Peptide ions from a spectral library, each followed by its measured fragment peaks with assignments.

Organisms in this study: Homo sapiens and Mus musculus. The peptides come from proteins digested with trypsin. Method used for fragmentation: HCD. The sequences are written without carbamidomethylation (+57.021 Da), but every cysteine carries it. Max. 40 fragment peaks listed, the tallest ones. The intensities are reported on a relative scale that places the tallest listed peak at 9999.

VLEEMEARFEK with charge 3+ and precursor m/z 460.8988
[110.071,1902]
[120.080,5268] <F immonium>
[129.102,7104] <y1-H2O>
[130.086,3164] <y1-NH3>
[136.075,2788]
[147.113,5917] <y1>
[171.149,1629]
[175.118,2722]
[183.113,5615]
[185.165,9999] <a2>
[199.144,1550]
[199.181,1741]
[201.123,7016]
[211.108,2448]
[213.160,2235] <b2>
[215.139,4397] <int. LE-CO>
[228.134,1750]
[243.133,2822] <int. LE>
[259.091,2536] <int. EE>
[278.153,2126]
[455.725,1682] <y7^2+>
[479.276,1579]
[492.285,4875]
[511.242,1528] <y8-H2O^2+>
[520.249,1676] <y8^2+>
[527.276,3537]
[575.771,4616]
[576.305,2810]
[584.766,2492] <y9^2+>
[591.348,4641]
[599.853,1669]
[617.357,1640]
[641.308,2573] <y10^2+>
[650.360,2195] <y5>
[690.422,3635]
[754.411,1550]
[779.407,3071] <y6>
[827.476,3247]
[910.442,3235] <y7>
[1039.485,2361] <y8>
Probability correct: 99%

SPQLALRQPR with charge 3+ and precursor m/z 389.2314
[110.071,456]
[115.087,525]
[120.081,9999]
[129.102,997]
[130.086,413]
[136.076,280]
[143.117,227]
[147.113,668]
[157.097,1427] <a2>
[171.113,287]
[175.119,1236] <y1>
[177.102,1066]
[185.092,465] <b2>
[197.128,332]
[205.097,2214]
[226.119,471] <int. PQ>
[255.145,817] <y2-NH3>
[272.172,3879] <y2>
[304.165,385]
[321.865,361]
[335.212,230] <y5^2+>
[336.202,229]
[354.546,965]
[360.221,3034] <y9^3+>
[370.729,1067] <y6^2+>
[383.213,233]
[400.229,280] <y3>
[401.213,566]
[427.271,3506] <y7^2+>
[472.251,3562]
[473.780,323]
[482.296,548]
[482.789,1609] <y8-NH3^2+>
[491.301,6708] <y8^2+>
[539.309,263] <y4-NH3>
[539.827,1808] <y9^2+>
[571.320,1651]
[628.341,4606]
[652.386,274] <y5-NH3>
[723.426,500] <y6-NH3>
Probability correct: 99%

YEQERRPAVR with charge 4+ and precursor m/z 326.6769
[110.071,562]
[112.087,233] <R-NH3 immonium>
[115.086,201]
[119.049,1212]
[129.065,186]
[129.102,499]
[130.086,248]
[136.076,7582] <Y immonium>
[147.044,1159]
[147.113,223]
[175.119,933] <y1>
[221.643,241] <y4^2+>
[252.163,972] <y6^3+>
[265.120,204] <a2>
[273.180,1355]
[274.188,212] <y2>
[299.693,245] <y5^2+>
[303.145,294]
[312.507,558]
[321.511,345]
[337.864,1650] <y8^3+>
[346.221,186]
[363.205,283]
[364.299,200]
[369.235,262]
[374.876,2461]
[375.538,489]
[377.742,458] <y6^2+>
[380.879,9999] <y9^3+>
[380.971,257]
[400.225,455]
[433.750,488] <y7-NH3^2+>
[442.276,720] <y4>
[469.759,312]
[481.759,339]
[489.268,426]
[497.779,546] <y8-NH3^2+>
[662.579,213]
[698.273,206]
[1009.566,213]
Probability correct: 99%

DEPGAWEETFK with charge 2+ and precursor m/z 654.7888
[110.071,1847]
[120.081,2373] <F immonium>
[127.086,659] <int. PG-CO>
[129.102,2617] <y1-H2O>
[130.086,1257] <y1-NH3>
[136.075,1741]
[147.113,2239] <y1>
[155.081,1935] <int. PG>
[159.092,454] <W immonium>
[169.097,412]
[173.128,1362]
[175.118,738]
[181.060,762]
[185.164,1671]
[199.070,626]
[201.123,1514]
[213.159,632]
[217.081,2651] <a2>
[226.118,1573] <int. PGA>
[227.175,536]
[245.075,1235] <b2>
[294.178,627] <y2>
[395.230,514] <y3>
[504.263,699]
[523.755,427] <y9-H2O^2+>
[524.273,745] <y4>
[532.755,9999] <y9^2+>
[614.350,447]
[753.321,438]
[771.331,570]
[819.419,536]
[839.395,2822] <y6>
[910.429,2108] <y7>
[919.465,509]
[920.465,1423]
[967.451,5205] <y8>
[1007.503,1350]
[1046.504,431] <y9-H2O>
[1064.505,3857] <y9>
[1095.530,1084]
Probability correct: 99%